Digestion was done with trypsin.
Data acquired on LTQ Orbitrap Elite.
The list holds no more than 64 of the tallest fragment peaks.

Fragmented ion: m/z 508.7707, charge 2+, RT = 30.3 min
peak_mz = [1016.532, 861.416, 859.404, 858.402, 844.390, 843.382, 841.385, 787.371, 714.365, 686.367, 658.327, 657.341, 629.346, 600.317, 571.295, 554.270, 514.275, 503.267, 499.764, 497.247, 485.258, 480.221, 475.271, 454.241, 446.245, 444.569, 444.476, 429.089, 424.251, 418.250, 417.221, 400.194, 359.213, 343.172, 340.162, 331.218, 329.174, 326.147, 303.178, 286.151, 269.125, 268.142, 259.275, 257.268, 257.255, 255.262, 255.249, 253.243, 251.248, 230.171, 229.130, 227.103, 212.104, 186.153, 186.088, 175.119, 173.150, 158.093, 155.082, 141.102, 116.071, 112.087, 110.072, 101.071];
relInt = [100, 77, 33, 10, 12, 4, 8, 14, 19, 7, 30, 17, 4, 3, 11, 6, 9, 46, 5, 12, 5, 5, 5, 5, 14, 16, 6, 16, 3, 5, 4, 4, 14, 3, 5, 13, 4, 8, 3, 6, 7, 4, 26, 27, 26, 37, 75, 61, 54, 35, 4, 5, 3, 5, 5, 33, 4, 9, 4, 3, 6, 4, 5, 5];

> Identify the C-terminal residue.
Arginine (R).

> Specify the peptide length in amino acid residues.
The peptide is 8 residues long.

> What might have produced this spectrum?
[+229.1629]-ESGPGGQR [0.99]

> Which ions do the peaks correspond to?
175.119 y1 | 303.178 y2 | 417.221 y4 | 514.275 y5 | 571.295 y6 | 286.151 y6²⁺ | 658.327 y7 | 359.213 b1 | 446.245 b2 | 503.267 b3 | 600.317 b4 | 657.341 b5 | 714.365 b6 | 158.093 y1-NH3 | 343.172 y3-NH3 | 400.194 y4-NH3 | 497.247 y5-NH3 | 554.270 y6-NH3 | 485.258 b3-H2O | 331.218 a1 | 418.250 a2 | 475.271 a3 | 629.346 a5 | 686.367 a6 | 499.764 prec-H2O²⁺ | 1016.532 prec | 212.104 int(GPG) | 269.125 int(GPGG) | 340.162 int(PGGQ) | 101.071 immonium Q | 112.087 immonium R-NH3 | 230.171 whole tag

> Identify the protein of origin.
CTAGE family member 5, ER export factor (A0A3Q2DNC1), residues 675 to 682 (not unique: other genes encoding it, 2).

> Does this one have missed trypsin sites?
Zero.

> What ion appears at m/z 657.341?
The peak at m/z 657.341 is assigned to b5, which represents the first 5 residues (ESGPG), charge 1+.

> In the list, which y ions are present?
y1, y2, y4, y5, y6 and y7.